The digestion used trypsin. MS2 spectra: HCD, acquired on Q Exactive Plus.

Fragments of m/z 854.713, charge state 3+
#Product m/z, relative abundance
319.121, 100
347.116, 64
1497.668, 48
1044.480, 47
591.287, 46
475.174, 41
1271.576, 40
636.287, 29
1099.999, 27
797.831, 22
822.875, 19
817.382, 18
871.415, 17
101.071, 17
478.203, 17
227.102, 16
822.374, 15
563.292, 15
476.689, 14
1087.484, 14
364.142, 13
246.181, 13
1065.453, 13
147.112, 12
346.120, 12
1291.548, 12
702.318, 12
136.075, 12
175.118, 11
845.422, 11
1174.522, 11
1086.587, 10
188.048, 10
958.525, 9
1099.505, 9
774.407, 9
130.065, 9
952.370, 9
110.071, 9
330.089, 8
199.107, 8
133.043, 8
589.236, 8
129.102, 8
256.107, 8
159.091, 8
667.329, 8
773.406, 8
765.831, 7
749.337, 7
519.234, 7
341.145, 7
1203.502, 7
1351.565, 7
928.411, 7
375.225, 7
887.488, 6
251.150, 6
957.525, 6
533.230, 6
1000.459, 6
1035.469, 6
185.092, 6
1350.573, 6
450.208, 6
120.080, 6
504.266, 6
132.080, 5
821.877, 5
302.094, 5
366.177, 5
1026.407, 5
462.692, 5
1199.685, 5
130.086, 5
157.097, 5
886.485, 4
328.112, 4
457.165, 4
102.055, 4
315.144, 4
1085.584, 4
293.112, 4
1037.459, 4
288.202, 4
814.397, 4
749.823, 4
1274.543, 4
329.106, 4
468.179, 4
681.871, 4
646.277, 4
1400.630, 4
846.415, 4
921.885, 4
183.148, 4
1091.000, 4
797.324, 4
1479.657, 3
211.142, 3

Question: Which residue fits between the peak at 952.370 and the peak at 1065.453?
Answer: Peak-to-peak difference 113.083; matches leucine or isoleucine (L/I), residue mass 113.084.

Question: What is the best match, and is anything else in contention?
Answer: C(cam)WQPQDHLPEPSSEGFYEEVK (99%)

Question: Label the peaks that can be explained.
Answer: 101.071 [immonium Q] | 102.055 [immonium E] | 110.071 [immonium H] | 120.080 [immonium F] | 129.102 [y1-H2O] | 130.086 [y1-NH3] | 133.043 [a1] | 136.075 [immonium Y] | 147.112 [y1] | 157.097 [internal-PS-CO] | 159.091 [immonium W] | 183.148 [internal-LP-CO] | 185.092 [internal-PS] | 199.107 [internal-PE-CO] | 211.142 [internal-LP] | 227.102 [internal-PE] | 246.181 [y2] | 251.150 [internal-HL] | 293.112 [internal-YE] | 315.144 [internal-WQ] | 319.121 [a2] | 329.106 [b2-H2O] | 341.145 [internal-PQD] | 347.116 [b2] | 366.177 [internal-DHL] | 375.225 [y3] | 457.165 [b3-H2O] | 468.179 [b7-NH3++] | 475.174 [b3] | 476.689 [b7++] | 478.203 [internal-PQDH] | 504.266 [y4] | 533.230 [b8++] | 591.287 [internal-PQDHL] | 636.287 [y11++] | 646.277 [b10++] | 667.329 [y5] | 749.337 [y13++] | 814.397 [y6] | 871.415 [y7] | 952.370 [b7] | 1000.459 [y8] | 1035.469 [y18-H2O++] | 1037.459 [a8] | 1044.480 [y18++] | 1065.453 [b8] | 1087.484 [y9] | 1099.505 [y19-H2O++] | 1099.999 [y19-NH3++] | 1174.522 [y10] | 1271.576 [y11] | 1291.548 [b10] | 1400.630 [y12] | 1479.657 [y13-H2O] | 1497.668 [y13]

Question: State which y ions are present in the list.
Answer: y1, y2, y3, y4, y5, y6, y7, y8, y9, y10, y11, y12, y13 and y18.